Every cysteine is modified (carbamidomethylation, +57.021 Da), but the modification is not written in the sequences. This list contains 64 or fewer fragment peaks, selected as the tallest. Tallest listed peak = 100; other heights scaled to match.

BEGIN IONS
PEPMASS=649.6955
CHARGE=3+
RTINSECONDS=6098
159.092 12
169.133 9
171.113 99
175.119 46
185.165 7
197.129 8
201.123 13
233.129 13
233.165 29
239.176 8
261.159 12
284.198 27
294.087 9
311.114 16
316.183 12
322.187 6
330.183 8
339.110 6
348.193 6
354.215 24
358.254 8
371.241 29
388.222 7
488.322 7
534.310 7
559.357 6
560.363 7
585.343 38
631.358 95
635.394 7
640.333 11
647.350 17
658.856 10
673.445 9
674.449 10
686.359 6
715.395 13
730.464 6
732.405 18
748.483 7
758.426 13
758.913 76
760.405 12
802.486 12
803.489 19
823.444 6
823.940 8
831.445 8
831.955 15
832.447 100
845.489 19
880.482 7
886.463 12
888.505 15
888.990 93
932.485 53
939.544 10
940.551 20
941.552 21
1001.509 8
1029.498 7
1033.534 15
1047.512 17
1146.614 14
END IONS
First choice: AVLFSILRN[Deamidated]TAEPYPVR
Estimated confidence: confident
Mods: deamidation on N9 | Order not fixed by the main ion series: A1-V2, I6-R8, P15-V16
Explained peaks: 832.447 is y14^2+, 171.113 is b2, 631.358 is y5, 888.990 is y15^2+, 758.913 is y13^2+, 932.485 is y8, 175.119 is y1, 585.343 is b11-H2O^2+, 371.241 is y3, 233.165 is internal LF-CO, 284.198 is b3, 354.215 is y3-NH3, 1047.512 is y9, 715.395 is y12^2+, 201.123 is internal SI, 316.183 is y5^2+, 261.159 is internal LF, 760.405 is y6, 169.133 is internal PV-CO, 831.445 is y7, 330.183 is internal LFS-H2O, 823.940 is y14-NH3^2+, 197.129 is internal PV, 1029.498 is y9-H2O, 880.482 is y15-NH3^2+, 534.310 is y4, 348.193 is internal LFS, 823.444 is y14-H2O^2+

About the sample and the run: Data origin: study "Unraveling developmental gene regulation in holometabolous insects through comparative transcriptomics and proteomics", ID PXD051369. organism=Bombyx mori. The sample: material: whole animal; time: egg, freshly laid (white); stage: egg. The enzyme used for digestion was trypsin. MS instrument: Orbitrap Exploris 480 | fragmentation: HCD.